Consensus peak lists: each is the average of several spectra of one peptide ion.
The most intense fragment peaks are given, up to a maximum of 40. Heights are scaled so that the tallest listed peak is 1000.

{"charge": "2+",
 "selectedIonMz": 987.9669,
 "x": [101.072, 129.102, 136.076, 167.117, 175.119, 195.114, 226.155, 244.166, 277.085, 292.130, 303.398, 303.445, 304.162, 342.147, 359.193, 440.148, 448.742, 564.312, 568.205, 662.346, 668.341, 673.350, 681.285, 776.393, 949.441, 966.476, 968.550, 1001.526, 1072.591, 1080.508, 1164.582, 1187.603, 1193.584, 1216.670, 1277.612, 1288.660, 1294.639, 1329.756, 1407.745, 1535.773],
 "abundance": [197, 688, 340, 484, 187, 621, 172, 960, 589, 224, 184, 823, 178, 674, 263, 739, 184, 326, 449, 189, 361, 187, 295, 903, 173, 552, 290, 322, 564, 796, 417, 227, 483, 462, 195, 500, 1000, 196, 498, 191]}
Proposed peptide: M(+15.99)EYQLTLNW(+3.99)PDFLER 99%
Calculated monoisotopic mass: 1973.9193 Da; Explained intensity: 46%; Source protein: Ribosomal protein uL16 3-hydroxylase (roxA, P27431); Location: 1-15; Order not shown by the fragments: M1-E2, P10-D11, F12-L13
Ion assignments:
mz,ion
101.072,immonium Q
136.076,immonium Y
175.119,y1
277.085,b2
292.130,int. YQ
304.162,y2
440.148,b3
564.312,y4
568.205,b4
681.285,b5
776.393,y6
949.441,y7-NH3
966.476,y7
1080.508,y8
1193.584,y9
1277.612,y10-NH3
1294.639,y10
1535.773,y12

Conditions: The origin of the sample is Escherichia coli. Fragmented using HCD.